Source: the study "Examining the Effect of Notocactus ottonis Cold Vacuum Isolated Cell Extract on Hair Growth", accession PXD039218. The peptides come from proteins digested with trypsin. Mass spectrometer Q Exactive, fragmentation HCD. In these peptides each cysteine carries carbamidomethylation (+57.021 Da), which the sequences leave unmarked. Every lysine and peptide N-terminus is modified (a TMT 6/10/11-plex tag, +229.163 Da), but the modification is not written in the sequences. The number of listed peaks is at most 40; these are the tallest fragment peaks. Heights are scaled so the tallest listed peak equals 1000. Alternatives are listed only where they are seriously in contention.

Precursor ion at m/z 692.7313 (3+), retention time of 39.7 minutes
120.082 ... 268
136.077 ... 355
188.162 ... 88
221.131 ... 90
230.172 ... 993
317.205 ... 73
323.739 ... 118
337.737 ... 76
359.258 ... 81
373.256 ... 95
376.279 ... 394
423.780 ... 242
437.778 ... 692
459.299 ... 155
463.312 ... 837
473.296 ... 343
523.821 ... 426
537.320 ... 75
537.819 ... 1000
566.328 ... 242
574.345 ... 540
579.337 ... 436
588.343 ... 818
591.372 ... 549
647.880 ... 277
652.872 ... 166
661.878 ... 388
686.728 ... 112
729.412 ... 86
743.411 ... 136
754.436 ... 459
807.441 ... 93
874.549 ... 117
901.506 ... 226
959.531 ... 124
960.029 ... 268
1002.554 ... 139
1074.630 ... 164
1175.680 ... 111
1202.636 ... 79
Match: SKAEAETFYQSK, confident
Modifications: only the fixed ones; Molecular formula: C85[13C]12H153N18[15N]3O28; Calculated monoisotopic mass: 2075.1508 Da; Error: +10.3 ppm; Matched intensity: 81%; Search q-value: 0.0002; Measured neutral mass: 2075.172 Da; Order taken from the database: none
Fragment ions: 376.28: y1+ +K; 463.31: y2+ +S; 591.37: y3+ +Q; 754.44: y4+ +Y; 901.51: y5+ +F; 1002.55: y6+ +T; 1202.64: y8+ +AE; 317.21: b1+ +S; 337.74: b2++ +K; 373.26: b3++ +A; 874.55: b4+ +E; 437.78: b4++; 473.30: b5++ +A; 1074.63: b6+ +E; 537.82: b6++; 1175.68: b7+ +T; 588.34: b7++; 661.88: b8++ +F; 743.41: b9++ +Y; 807.44: b10++ +Q; 574.35: y3-NH3+; 579.34: b7-H2O++; 652.87: b8-H2O++; 686.73: parent-H2O+++; 120.08: immonium F; 136.08: immonium Y; 230.17: whole tag